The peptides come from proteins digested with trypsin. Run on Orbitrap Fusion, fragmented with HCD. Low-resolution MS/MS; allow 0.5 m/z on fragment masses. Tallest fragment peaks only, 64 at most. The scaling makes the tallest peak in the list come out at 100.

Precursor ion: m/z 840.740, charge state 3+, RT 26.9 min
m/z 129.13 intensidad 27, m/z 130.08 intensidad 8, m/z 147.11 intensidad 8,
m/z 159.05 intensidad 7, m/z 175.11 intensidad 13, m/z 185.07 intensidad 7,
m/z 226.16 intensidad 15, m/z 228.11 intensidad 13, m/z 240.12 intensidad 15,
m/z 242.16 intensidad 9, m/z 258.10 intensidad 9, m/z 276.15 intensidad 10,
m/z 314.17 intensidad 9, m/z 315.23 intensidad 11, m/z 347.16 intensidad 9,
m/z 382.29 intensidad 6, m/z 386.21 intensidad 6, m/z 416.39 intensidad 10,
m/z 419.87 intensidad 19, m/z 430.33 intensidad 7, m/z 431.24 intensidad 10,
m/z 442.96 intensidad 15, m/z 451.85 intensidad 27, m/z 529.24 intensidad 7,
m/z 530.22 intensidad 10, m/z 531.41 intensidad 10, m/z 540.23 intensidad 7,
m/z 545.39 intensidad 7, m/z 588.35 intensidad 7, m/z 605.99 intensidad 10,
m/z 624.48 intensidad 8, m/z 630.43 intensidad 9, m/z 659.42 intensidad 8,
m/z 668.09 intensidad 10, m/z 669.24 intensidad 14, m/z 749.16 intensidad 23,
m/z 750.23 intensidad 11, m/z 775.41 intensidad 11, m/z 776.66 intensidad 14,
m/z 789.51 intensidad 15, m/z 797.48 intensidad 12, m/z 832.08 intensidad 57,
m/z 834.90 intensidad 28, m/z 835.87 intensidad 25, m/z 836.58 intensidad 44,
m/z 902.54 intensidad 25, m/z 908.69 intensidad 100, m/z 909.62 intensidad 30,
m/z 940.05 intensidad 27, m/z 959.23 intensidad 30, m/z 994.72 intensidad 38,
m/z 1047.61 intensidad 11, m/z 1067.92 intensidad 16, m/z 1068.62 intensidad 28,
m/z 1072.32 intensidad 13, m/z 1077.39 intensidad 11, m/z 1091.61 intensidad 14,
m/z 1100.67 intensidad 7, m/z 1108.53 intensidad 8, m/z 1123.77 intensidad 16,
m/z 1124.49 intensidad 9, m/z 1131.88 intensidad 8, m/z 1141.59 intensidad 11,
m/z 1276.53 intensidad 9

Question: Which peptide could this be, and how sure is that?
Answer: ASVQM(+15.99)ATPGAWKQQESSEQLAEK
Match confidence: 99%

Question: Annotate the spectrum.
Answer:
129.13,y1-H2O
147.11,y1
240.12,b3-H2O
258.10,b3
276.15,y2
347.16,y3
386.21,b4
430.33,b9²⁺
588.35,y5
834.90,p-H2O³⁺
902.54,b17²⁺ or a10
908.69,y16²⁺
959.23,y17²⁺
994.72,y18²⁺
1067.92,y19²⁺
1276.53,y11

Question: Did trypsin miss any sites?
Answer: No cut occurred after K12, so the count is 1.

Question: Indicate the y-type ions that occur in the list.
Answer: y1, y2, y3, y5, y11, y16, y17, y18 and y19.